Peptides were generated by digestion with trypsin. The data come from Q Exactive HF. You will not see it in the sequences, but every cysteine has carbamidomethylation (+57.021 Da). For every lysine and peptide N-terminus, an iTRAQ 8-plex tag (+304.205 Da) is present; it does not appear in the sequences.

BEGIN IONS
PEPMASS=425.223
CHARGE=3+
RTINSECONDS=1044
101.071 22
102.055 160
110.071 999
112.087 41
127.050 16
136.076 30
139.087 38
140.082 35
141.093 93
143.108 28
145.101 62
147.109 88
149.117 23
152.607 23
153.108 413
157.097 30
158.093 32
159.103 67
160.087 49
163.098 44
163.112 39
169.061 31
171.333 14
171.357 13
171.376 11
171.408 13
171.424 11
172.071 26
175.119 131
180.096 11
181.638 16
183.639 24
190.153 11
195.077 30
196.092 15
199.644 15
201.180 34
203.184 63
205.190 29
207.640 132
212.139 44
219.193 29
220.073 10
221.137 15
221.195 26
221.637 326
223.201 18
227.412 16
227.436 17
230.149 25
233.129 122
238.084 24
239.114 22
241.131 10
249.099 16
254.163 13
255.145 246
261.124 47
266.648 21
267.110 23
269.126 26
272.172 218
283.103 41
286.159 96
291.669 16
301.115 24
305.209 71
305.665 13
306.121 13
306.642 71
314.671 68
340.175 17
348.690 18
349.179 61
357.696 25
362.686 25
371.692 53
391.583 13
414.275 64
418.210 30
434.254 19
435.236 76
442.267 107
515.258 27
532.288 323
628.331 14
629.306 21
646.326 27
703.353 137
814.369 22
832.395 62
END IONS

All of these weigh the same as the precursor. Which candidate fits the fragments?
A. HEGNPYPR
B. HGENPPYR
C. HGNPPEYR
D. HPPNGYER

Final answer: A, HEGNPYPR. b and y ions that find a matching peak: 14 for A, 11 for B, 4 for C and 4 for D.

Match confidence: 99%
What each peak is:
102.055  imm. E
110.071  imm. H
112.087  imm. R-NH3
136.076  imm. Y
158.093  y1-NH3
172.071  GN internal
175.119  y1
221.637  b1²⁺
233.129  PY-CO internal
254.163  y2-H2O
255.145  y2-NH3
261.124  PY internal
266.648  y4²⁺
269.126  GNP internal
272.172  y2
283.103  EGN-H2O internal
286.159  b2²⁺
301.115  EGN internal
305.665  b3-H2O²⁺
314.671  b3²⁺
362.686  b4-H2O²⁺
371.692  b4²⁺
414.275  a1
418.210  y3-NH3
435.236  y3
442.267  b1
515.258  y4-NH3
532.288  y4
628.331  b3
629.306  y5-NH3
646.326  y5
703.353  y6
832.395  y7